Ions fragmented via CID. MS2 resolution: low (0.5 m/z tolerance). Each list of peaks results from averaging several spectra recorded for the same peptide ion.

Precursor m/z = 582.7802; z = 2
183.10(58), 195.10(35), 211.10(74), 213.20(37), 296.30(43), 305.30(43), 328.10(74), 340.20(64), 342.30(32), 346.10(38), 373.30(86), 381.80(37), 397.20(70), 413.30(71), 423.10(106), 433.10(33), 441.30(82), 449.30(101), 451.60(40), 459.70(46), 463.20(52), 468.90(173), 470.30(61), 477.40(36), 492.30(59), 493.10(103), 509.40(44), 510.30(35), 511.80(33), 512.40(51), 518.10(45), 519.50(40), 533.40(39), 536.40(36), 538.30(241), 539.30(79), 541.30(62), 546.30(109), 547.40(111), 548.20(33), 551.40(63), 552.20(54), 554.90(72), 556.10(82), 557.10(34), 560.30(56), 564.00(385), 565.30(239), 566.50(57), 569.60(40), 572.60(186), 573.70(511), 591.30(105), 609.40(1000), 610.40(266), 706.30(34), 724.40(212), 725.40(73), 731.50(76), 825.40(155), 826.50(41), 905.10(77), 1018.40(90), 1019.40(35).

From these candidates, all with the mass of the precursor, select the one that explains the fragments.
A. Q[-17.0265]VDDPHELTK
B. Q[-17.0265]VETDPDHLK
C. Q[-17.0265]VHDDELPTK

It is B, Q[-17.0265]VETDPDHLK.

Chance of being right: 99%
Peak annotations:
mz,ion
397.20,y3
512.40,y4
609.40,y5
724.40,y6
825.40,y7
211.10,b2
340.20,b3
441.30,b4
556.10,b5
1018.40,b9
591.30,y5-H2O
706.30,y6-H2O
468.90,y8-H2O 2+
423.10,b4-H2O
538.30,b5-H2O
183.10,a2
573.70,prec-H2O 2+
557.10,b5 iso1
610.40,y5 iso1
725.40,y6 iso1
826.50,y7 iso1
1019.40,b9 iso1